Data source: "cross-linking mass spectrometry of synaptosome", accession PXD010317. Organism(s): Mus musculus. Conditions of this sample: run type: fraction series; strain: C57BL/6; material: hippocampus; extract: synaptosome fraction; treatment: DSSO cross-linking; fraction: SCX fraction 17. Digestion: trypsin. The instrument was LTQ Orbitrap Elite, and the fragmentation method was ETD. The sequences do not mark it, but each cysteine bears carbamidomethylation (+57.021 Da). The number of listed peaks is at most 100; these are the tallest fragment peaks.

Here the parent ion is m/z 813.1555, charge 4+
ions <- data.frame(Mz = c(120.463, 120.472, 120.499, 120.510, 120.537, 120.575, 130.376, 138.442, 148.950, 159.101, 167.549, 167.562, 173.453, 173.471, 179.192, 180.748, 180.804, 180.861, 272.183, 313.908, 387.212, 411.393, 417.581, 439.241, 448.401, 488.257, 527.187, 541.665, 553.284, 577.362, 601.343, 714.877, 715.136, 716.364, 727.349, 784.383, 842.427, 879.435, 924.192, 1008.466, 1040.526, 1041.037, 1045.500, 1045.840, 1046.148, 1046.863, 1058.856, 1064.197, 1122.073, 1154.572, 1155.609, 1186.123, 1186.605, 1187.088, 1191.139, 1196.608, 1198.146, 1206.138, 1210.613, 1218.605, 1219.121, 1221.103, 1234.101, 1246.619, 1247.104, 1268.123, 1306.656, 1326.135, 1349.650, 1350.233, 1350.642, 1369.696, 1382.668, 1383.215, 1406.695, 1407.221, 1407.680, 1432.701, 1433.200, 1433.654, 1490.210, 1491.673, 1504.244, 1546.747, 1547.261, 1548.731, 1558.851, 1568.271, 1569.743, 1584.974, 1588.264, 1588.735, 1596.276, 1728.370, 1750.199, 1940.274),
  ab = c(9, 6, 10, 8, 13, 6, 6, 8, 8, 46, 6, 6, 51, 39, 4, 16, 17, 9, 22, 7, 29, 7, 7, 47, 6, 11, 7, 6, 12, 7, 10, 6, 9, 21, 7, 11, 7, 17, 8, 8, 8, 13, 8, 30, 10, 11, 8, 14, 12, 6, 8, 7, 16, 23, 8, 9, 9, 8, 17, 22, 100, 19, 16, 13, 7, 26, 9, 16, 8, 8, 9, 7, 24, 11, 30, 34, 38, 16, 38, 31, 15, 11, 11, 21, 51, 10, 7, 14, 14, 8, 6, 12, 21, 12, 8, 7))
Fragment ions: z1 +R (159.101), z2 +L (272.183), z3 +D (387.212), z4 +T (488.257), z5 +I (601.343), z6 +D (716.364), z7 +Y (879.435), z8 +E (1008.466), z13 (1569.743), z24^2 (1349.650), z25^2 +N (1406.695), z28^3 +QGH (1045.500), c4 (439.241), c5 +N (553.284), c7 +SS (727.349), c8 +G (784.383), c20^2 (1040.526), c21^2 +Y (1122.073), c22^2 +E (1186.605), c23^2 +Y (1268.123), c26^2 +DIT (1432.701), c27^2 +D (1490.210), c28^2 +L (1546.747), c20^2+i (1041.037), c26^2+i (1433.200), c28^2+i (1547.261)
Top candidate: VQGHNSSGTLSIRETPILDGYEYDITDLR
Reliability: 99%
Elemental formula: C140H221N39O50 | Calculated monoisotopic mass: 3248.5949 Da | Error: -0.6 ppm | Intensity explained: 35% | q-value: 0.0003 | Stretches of unproven order: Q2-H4, T9-P16, I17-G20